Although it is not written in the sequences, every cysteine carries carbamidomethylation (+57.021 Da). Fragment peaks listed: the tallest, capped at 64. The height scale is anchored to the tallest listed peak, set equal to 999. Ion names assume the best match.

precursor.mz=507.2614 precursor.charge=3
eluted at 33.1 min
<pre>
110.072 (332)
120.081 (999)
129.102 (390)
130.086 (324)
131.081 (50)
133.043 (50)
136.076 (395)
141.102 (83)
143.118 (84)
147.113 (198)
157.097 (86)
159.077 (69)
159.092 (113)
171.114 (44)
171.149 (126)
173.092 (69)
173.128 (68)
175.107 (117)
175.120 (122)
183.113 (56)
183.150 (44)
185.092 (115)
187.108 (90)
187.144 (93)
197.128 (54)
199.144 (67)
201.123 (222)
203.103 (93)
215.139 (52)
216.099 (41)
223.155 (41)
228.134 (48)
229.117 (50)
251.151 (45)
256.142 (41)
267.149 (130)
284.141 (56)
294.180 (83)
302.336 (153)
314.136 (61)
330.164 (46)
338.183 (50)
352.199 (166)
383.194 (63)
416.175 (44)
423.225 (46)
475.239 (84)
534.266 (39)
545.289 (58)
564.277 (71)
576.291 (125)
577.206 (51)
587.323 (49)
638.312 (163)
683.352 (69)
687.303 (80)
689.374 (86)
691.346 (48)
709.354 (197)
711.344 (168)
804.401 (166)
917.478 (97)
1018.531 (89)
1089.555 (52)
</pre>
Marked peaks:
ion	m/z
y1	175.12
y2	338.18
y3	475.24
y4	576.29
y5	689.37
y6	804.40
y7	917.48
y8	1018.53
y9 2+	545.29
b2	203.10
b2-H2O	185.09
b3-H2O	314.14
a2	175.11
internal TEV	330.16
internal ITH	352.20
imm H	110.07
imm Y	136.08
Best candidate: TTEVATLDITHYR (prob. 0.99)
Molecular formula: C66H106N18O23
Explained intensity: 30%
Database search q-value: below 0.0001
Protein match: Alanine--tRNA ligase (QR46_0710, A0A132NYX9)
Position in protein: 672-684
Species: Giardia duodenalis
Order taken from the database: E3-V4

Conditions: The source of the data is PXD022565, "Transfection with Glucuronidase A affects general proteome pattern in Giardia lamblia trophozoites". organism=Giardia duodenalis assemblage B. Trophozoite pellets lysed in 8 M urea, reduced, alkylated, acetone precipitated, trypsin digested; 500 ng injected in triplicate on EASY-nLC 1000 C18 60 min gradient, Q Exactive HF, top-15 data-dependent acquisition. Sample details: strain: WBC6; material: trophozoites; genotype: wild type (untransfected); medium: modified TYI-S-33. Digestion enzyme: trypsin. Instrument: Q Exactive HF, HCD.